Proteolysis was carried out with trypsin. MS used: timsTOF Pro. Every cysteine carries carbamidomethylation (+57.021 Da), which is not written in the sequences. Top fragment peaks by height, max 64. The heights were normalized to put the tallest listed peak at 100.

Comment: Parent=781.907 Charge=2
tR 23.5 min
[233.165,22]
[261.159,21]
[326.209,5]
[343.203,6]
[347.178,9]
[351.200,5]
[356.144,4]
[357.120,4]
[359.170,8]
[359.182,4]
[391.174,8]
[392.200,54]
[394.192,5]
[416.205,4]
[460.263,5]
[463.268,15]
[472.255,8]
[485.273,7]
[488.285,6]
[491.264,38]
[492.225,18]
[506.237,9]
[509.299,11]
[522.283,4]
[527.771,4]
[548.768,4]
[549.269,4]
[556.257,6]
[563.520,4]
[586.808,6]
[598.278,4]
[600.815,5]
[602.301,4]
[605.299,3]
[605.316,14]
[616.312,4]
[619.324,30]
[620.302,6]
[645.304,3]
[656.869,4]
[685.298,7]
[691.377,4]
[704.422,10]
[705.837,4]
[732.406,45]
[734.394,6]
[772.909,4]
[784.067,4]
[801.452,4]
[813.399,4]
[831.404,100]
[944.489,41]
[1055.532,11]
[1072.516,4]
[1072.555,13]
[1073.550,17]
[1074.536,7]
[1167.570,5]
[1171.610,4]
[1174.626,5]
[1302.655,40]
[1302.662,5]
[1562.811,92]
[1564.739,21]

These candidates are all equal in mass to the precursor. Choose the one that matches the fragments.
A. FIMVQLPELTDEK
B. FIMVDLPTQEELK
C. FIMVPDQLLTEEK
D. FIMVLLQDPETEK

The answer is A. Matches (b and y ions) = 13 for A, 6 for B, 11 for C and 7 for D.

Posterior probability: 99%
What each peak is: 233.165 -> a2+ | 261.159 -> b2+ | 359.170 -> y6-NH3++ | 391.174 -> y3+ | 392.200 -> b3+ | 416.205 -> y7++ | 463.268 -> a4+ | 472.255 -> internal IMVQ | 491.264 -> b4+ | 492.225 -> y4+ | 527.771 -> y9-H2O++ | 556.257 -> internal PELTD | 602.301 -> b5-NH3+ | 605.316 -> y5+ | 619.324 -> b5+ | 685.298 -> internal PELTDE | 732.406 -> b6+ | 772.909 -> prec-H2O++ | 813.399 -> y7-H2O+ | 831.404 -> y7+ | 944.489 -> y8+ | 1055.532 -> y9-NH3+ | 1072.555 -> y9+ | 1171.610 -> y10+ | 1302.662 -> y11+ | 1562.811 -> prec+